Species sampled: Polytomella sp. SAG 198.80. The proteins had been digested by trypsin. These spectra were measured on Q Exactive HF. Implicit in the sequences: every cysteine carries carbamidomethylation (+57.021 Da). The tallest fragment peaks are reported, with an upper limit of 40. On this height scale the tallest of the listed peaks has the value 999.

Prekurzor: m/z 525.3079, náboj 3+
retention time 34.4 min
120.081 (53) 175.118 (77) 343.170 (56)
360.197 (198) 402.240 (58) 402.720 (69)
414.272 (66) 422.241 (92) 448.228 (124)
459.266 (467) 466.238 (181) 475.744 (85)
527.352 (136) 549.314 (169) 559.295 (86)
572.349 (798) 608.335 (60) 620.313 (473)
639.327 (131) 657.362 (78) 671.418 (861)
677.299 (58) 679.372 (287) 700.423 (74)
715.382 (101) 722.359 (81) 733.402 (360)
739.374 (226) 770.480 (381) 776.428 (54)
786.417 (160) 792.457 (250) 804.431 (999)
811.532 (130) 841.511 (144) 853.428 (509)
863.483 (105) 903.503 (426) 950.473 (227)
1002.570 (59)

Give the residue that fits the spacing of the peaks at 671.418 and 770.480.
The gap is 99.062, which matches valine (V), residue mass 99.068.

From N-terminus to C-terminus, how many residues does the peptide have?
It contains 15 residues.

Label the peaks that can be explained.
y(1) 175.12
y(3)-NH3 343.17
y(3) 360.20
b(8)++ 402.72
b(4)-H2O 448.23
y(4) 459.27
b(4) 466.24
y(5) 572.35
b(6) 620.31
y(6) 671.42
b(7)-H2O 715.38
b(7) 733.40
y(7) 770.48
b(8)-H2O 786.42
b(8) 804.43
b(9) 903.50
b(10) 1002.57

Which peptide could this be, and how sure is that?
1) HNLTPGLAVVLVGQR (99%)

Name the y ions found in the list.
y1, y3, y4, y5, y6 and y7.

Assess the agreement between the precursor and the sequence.
theoretical_mz=525.3106; error=-5.2 ppm.